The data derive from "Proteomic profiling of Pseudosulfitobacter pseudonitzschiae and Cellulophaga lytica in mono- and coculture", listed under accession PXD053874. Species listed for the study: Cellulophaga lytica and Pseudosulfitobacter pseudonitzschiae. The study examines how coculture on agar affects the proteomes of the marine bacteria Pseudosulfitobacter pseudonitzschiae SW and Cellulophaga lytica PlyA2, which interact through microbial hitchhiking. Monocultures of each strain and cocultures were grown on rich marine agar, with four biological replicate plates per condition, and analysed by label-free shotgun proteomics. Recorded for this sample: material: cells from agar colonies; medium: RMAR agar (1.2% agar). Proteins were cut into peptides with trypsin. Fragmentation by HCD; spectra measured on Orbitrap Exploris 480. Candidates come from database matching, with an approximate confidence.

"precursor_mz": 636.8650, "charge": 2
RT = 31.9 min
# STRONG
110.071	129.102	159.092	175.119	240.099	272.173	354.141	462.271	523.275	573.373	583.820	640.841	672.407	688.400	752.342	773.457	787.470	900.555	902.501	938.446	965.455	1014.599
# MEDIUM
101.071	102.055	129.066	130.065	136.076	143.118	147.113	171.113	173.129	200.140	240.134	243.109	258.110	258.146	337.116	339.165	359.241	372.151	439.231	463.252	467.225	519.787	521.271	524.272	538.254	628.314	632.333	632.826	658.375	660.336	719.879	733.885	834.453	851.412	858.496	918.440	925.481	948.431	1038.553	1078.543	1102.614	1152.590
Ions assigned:
462.27  y4
902.50  y8
672.41  y6
129.10  y1-H2O
773.46  y7
171.11  b2
143.12  a2
1102.61  y10
102.06  immonium E
240.13  b3-H2O
258.15  b3
200.14  y2-H2O
147.11  y1
Peptide: VASIETPIPFAK
Conf.: probable
Molecular formula: C60H97N13O17; Error: +2.3 ppm; Backbone bonds with an ion: 7 of 11; Protein: Pyruvate dehydrogenase (Acetyl-transferring) (Celly_2922, F0RC75); Location: 625-636; Residues the ladder does not order: V1-A2, P7-I8, P9-A11